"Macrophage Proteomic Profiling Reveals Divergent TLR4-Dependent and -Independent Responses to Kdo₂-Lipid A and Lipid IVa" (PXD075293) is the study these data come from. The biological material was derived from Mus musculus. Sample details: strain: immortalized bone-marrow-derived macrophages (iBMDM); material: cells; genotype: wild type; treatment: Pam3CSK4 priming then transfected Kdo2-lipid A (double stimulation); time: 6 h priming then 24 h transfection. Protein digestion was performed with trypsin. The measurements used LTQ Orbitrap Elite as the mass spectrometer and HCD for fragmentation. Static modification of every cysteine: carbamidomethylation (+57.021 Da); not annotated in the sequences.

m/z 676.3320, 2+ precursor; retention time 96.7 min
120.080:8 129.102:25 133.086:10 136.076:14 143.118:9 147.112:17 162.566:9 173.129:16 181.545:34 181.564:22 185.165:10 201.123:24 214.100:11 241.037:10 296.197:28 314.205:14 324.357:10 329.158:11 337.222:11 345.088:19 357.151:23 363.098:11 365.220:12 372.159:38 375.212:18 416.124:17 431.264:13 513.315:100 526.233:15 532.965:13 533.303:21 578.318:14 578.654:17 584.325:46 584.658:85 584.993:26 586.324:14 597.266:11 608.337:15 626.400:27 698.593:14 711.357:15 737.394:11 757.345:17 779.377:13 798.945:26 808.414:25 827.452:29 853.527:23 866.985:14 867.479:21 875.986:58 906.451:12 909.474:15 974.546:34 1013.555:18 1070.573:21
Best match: [-17.0265]-QLM[+15.9949]ATAESVFQK (probable)
Modifications: cyclisation to pyroglutamate on the N-terminus and oxidation on M3
Bonds covered: 6 of 11
Taxon: Mus musculus
Residues whose order the peaks leave open: Q1-M3, S8-Q11
Annotated peaks: 120.080 -> imm. F | 129.102 -> y_1-H2O | 147.112 -> y_1 | 372.159 -> b_3 | 526.233 -> b_5-H2O | 597.266 -> b_6-H2O | 608.337 -> y_5 | 737.394 -> y_6 | 808.414 -> y_7 | 909.474 -> y_8